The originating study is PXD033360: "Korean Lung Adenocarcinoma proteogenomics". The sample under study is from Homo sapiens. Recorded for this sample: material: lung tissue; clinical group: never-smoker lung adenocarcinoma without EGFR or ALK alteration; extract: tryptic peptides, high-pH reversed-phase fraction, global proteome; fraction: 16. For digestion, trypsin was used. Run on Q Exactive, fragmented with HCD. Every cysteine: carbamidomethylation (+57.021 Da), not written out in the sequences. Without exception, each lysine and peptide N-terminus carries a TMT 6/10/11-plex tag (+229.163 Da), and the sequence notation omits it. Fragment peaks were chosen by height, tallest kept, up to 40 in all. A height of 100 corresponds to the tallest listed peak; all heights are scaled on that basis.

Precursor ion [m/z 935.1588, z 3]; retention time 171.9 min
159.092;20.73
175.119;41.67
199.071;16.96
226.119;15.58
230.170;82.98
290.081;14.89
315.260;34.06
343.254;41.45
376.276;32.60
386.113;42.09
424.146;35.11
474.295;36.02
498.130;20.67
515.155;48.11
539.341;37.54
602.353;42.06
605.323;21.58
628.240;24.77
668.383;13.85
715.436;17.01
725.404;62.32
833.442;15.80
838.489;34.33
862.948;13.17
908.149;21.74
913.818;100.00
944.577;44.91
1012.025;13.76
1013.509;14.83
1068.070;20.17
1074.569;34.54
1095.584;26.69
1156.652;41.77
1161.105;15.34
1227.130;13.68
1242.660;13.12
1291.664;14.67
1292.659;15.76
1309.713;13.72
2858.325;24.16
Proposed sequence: LMQLTEEPQNSM(+15.99)PDIIIWMIR, probable, 90%
Formula: C121[13C]4H204N29[15N]O36S3
Calculated mass: 2802.4321 Da
Matched intensity: 47%
Bond coverage: 9 of 20
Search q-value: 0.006
Protein match: Myoferlin (MYOF, Q9NZM1)
Location: 761-781
Protein's organism: Homo sapiens
Precursor neutral mass: 2802.455 Da
Fragment matches:
  175.119 y1
  605.323 y4
  944.577 y7
  1156.652 y9
  343.254 b1
  474.295 b2
  602.353 b3
  715.436 b4
  1074.569 b7
  315.260 a1
  913.818 precursor-CH4SO 3+
  159.092 imm W
  230.170 whole tag